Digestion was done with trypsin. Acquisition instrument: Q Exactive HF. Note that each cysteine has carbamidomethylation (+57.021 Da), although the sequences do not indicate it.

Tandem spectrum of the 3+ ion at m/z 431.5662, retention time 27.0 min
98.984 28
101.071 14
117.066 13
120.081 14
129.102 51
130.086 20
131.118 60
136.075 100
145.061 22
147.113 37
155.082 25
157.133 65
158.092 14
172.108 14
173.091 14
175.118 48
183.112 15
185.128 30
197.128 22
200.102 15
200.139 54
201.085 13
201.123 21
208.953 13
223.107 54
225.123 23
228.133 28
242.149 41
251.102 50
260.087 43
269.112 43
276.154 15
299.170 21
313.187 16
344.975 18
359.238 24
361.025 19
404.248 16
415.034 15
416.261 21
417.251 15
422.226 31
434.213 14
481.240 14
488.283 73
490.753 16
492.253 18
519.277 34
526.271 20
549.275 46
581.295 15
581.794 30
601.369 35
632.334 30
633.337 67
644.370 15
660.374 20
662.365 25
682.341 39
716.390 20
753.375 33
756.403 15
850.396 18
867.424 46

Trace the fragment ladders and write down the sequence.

Precursor m/z = 431.5662, charge = 3+, neutral mass = 1291.677 Da.

Start at 19.018 (water plus a proton) and follow the y series from the C-terminus:
y1 147.113: +128.095 = K
y2 276.154: +129.041 = E
y3 404.248: +128.094 = K
y4 519.277: +115.029 = D
y5 682.341: +163.064 = Y
y6 753.375: +71.034 = A
y7 867.424: +114.049 = N
The last y ion falls 425.26 short of MH+, which corresponds to a gap, left open

The b series goes from the N-terminus, and its starting value is a proton (1.007):
b2 242.149: +241.142 = a mass that would fit L/I + Q
b3 313.187: +71.038 = A

Given the precursor mass, the b ion at 313.187 and the y ion at 867.424 break bonds that are 113.08 apart: L/I

Result: [241.142 Da]ALNAYDKEK, incomplete where a mass is shown. Mass does not tell L from I, so L stands for either.

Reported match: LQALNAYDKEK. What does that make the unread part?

241.142: LQ, 241.143 by calculation
Its calculated mass is 1291.677 Da, and the precursor gives 1291.677.

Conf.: firm
Ion assignments:
- immonium Y, 136.075
- y1-H2O, 129.102
- y7, 867.424
- b2, 242.149
- y5, 682.341
- y1, 147.113
- y4, 519.277
- y6, 753.375
- y10-NH3^2, 581.794
- b2-NH3, 225.123
- internal ALN, 299.170
- y9^2, 526.271
- y1-NH3, 130.086
- y7-NH3, 850.396
- b3, 313.187
- y8^2, 490.753
- y3, 404.248
- y2, 276.154
- b7-H2O, 756.403
- y10-H2O^2, 581.295
- y7^2, 434.213
- immonium Q, 101.071